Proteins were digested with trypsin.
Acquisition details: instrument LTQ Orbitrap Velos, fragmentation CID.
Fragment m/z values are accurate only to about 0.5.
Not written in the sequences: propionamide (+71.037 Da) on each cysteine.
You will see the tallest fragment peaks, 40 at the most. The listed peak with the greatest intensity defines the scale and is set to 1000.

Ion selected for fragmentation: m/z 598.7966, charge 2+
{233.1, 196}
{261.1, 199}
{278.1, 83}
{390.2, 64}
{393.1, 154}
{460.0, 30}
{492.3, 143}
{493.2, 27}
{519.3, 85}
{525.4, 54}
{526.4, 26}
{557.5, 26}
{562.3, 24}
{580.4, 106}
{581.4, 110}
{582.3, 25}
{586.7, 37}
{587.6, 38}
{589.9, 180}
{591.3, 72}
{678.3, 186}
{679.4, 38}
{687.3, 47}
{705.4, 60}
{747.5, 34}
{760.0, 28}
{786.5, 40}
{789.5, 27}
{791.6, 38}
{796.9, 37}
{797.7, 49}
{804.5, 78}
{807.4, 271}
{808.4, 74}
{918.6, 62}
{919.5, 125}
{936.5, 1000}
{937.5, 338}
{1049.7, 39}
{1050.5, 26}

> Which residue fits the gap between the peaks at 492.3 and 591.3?
Spacing 99.0 -> valine (V), residue mass 99.1.

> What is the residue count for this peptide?
Peptide length = 10 residues.

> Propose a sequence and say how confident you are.
FLEESVVDMK
Posterior probability: 99%

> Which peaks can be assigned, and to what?
ion	m/z
a2	233.1
b2 or y2-NH3	261.1
y2	278.1
b3	390.2
y3	393.1
y4	492.3
y4+i	493.2
b4	519.3
y9^2	525.4
precursor-H2O^2	589.9
y5	591.3
y6	678.3
y6+i	679.4
b6-H2O	687.3
b6	705.4
b7-H2O	786.5
y7-H2O	789.5
b7	804.5
y7	807.4
y7+i	808.4
y8-H2O	918.6
b8	919.5
y8	936.5
y8+i	937.5
y9	1049.7
b9	1050.5

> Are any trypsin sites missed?
It has none.

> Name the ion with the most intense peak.
The peak at m/z 936.5 is assigned to y8, which represents the last 8 residues (EESVVDMK), charge 1+.